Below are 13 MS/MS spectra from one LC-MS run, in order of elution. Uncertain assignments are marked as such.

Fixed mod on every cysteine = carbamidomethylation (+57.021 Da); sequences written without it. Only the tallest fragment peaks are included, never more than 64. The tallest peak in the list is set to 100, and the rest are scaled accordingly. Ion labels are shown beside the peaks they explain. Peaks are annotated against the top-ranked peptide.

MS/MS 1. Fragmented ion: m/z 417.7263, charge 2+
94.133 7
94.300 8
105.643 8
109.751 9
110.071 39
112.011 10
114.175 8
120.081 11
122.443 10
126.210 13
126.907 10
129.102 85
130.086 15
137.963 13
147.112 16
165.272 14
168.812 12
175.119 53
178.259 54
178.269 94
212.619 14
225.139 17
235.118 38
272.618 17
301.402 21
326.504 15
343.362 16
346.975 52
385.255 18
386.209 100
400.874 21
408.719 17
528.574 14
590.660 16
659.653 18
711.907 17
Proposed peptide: no reliable match

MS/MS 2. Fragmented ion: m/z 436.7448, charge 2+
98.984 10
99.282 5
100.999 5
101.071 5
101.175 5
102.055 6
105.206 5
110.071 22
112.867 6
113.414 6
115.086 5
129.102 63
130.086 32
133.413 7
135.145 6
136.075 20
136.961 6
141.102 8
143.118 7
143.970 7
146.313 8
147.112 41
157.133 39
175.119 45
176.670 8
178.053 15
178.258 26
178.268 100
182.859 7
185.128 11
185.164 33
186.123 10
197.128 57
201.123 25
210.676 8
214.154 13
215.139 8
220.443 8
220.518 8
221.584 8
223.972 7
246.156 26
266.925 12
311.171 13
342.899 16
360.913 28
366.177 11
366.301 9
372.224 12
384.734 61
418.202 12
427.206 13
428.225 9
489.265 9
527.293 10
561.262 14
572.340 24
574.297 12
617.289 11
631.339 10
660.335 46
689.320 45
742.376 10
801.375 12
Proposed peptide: not identified

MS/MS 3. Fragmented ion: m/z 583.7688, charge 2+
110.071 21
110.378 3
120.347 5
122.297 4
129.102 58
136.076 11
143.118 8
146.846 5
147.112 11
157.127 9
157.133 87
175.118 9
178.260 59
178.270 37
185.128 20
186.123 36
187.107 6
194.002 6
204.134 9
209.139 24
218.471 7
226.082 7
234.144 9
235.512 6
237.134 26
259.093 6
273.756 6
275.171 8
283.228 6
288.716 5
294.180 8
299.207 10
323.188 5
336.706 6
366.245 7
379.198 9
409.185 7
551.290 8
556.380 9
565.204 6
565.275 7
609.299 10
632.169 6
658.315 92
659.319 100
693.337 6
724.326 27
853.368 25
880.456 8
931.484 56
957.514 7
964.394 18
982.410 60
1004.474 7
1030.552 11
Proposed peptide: no peptide assigned

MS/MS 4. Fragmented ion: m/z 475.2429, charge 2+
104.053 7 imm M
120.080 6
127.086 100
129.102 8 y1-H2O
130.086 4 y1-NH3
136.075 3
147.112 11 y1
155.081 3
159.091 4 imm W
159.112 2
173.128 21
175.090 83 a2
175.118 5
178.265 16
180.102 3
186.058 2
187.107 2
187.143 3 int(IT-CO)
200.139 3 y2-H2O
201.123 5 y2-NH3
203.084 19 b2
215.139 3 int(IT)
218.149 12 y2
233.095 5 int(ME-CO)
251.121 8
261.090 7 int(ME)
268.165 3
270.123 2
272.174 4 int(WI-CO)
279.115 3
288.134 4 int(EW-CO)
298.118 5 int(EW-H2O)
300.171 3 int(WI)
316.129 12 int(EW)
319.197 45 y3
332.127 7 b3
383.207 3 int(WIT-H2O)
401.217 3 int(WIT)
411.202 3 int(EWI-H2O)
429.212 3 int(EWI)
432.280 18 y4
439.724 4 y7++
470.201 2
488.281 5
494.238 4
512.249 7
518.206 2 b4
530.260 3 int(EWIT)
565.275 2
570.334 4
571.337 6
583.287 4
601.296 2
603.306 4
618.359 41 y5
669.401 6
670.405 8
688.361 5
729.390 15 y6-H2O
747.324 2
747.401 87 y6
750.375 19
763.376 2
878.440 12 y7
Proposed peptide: AMEWITAK 99%
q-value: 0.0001
Protein match: ATP-dependent 6-phosphofructokinase (PFKP, A0A8I5N1Y0)
Order taken from the database: none

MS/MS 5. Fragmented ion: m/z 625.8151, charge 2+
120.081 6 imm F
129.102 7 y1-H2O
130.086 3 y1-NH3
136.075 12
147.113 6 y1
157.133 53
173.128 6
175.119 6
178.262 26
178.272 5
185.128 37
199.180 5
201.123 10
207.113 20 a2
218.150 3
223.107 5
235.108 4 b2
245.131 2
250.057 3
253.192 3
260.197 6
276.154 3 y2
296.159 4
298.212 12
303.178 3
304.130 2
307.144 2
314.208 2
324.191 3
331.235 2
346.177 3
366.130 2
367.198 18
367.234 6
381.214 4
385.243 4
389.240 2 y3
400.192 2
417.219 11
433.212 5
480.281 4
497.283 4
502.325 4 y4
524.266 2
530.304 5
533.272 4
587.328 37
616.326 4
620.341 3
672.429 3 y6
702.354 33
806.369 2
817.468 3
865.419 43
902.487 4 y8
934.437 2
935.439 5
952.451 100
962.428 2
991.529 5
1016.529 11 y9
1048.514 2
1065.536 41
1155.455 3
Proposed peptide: SFNDDAVLIEK 90%
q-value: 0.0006
Protein match: Methylcrotonoyl-CoA carboxylase subunit alpha, mitochondrial (MCCC1, A0A096MR47)
Order taken from the database: S1-F2, A6-V7
Apparently also in the isolation window: ALLSYDGLNQR (2+), giving 175.119 y1, 185.128 b2, 298.212 b3, 303.178 y2, 385.243 b4, 417.219 y3, 530.304 y4, 587.328 y5, 702.354 y6, 865.419 y7, 952.451 y8, 1065.536 y9

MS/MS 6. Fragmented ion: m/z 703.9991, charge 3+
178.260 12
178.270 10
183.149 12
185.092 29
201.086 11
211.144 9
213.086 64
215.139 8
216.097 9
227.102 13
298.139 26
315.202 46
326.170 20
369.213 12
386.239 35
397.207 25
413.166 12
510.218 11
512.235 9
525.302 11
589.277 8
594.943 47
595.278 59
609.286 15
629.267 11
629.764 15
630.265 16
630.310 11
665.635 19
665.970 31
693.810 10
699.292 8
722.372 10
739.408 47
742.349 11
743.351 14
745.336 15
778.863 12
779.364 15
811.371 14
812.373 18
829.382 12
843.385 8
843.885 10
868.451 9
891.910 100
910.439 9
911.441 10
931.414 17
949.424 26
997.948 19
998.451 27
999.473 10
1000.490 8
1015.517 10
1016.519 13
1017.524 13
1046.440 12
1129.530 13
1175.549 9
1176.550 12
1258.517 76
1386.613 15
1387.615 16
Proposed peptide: no peptide assigned

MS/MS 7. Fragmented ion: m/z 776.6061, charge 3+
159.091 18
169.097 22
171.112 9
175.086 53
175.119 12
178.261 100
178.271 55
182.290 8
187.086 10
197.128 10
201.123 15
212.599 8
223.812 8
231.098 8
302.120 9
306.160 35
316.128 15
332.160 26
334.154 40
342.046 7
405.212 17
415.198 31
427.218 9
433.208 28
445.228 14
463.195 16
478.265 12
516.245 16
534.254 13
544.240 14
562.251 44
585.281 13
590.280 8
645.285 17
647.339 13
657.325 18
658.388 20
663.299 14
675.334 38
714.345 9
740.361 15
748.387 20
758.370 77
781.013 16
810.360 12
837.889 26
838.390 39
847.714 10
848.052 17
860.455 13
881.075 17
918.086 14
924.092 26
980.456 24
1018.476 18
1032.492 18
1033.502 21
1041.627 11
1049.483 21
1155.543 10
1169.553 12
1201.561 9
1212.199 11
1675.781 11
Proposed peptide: none found

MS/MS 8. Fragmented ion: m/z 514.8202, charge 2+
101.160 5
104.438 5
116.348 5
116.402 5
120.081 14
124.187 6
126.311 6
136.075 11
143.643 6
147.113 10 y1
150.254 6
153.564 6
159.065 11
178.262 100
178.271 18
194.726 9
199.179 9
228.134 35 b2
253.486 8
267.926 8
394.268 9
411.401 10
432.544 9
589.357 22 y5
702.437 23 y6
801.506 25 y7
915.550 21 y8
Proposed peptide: LNVLESLIK 99%
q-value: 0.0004
Protein match: Dystonin (DST, A0A8I5R645)
Order taken from the database: E5-I8

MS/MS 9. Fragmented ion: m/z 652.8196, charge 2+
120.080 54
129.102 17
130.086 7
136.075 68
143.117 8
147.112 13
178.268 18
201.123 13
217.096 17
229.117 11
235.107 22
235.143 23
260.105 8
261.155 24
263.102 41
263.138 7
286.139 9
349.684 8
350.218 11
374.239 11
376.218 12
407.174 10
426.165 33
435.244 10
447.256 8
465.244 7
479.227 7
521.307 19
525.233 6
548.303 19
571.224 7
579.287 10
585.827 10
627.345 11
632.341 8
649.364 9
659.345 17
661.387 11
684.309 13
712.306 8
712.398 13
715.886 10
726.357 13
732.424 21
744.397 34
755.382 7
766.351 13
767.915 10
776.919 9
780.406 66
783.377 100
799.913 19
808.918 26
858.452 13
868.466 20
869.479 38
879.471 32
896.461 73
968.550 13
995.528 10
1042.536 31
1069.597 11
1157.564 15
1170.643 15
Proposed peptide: no reliable match
Several fragments fit a peptide of similar m/z: VIHDNFGIVEGLM(ox)TTVHAITATQK (4+), giving 147.112 y1, 350.218 b3, 376.218 y3, 447.256 y4, 465.244 b4, 548.303 y5, 579.287 b5, 661.387 y6, 726.357 b6, 732.424 y7, 783.377 b7, 869.479 y8, 896.461 b8, 968.550 y9, 995.528 b9, 1069.597 y10, 1170.643 y11

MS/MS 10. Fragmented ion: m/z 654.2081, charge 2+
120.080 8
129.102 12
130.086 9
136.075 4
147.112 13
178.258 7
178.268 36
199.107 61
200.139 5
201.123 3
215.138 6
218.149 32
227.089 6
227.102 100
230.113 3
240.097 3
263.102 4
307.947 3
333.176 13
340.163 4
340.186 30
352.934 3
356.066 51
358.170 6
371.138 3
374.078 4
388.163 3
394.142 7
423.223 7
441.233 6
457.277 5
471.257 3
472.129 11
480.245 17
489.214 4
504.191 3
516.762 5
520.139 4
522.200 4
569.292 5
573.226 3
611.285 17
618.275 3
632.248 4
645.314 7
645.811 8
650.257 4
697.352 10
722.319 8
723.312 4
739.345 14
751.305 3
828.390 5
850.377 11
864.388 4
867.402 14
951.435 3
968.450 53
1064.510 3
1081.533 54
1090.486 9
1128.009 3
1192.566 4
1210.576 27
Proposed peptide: unknown

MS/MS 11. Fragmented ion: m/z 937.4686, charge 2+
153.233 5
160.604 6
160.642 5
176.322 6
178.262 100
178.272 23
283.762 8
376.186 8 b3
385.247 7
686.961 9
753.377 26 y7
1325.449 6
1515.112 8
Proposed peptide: DLFVANVQSFPPAPEDK 60%

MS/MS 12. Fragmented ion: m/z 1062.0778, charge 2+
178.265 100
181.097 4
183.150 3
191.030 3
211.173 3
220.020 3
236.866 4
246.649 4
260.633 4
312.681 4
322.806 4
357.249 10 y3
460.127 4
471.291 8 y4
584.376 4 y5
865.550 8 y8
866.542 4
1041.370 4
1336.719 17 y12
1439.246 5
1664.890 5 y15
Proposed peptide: FPTLTNINENNPALLNPIK 90%
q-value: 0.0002
Protein match: NADH-ubiquinone oxidoreductase chain 5 (ND5, A0A895G7J6)
Order taken from the database: F1-L4, T5-I7, N8-N11, P12-L14, P17-K19

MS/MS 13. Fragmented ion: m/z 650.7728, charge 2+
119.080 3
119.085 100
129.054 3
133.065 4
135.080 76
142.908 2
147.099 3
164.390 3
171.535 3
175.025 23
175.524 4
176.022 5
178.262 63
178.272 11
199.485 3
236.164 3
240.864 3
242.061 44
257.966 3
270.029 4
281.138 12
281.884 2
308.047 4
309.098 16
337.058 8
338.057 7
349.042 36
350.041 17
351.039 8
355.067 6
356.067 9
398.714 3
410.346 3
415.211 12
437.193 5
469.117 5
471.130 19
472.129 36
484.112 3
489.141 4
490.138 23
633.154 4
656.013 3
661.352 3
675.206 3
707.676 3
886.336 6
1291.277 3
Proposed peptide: not identified

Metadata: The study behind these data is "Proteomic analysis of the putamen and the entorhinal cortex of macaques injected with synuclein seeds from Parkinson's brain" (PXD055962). The sample: organism: Papio (baboon). Digestion enzyme: trypsin. Acquisition details: instrument Orbitrap Fusion Lumos, fragmentation HCD.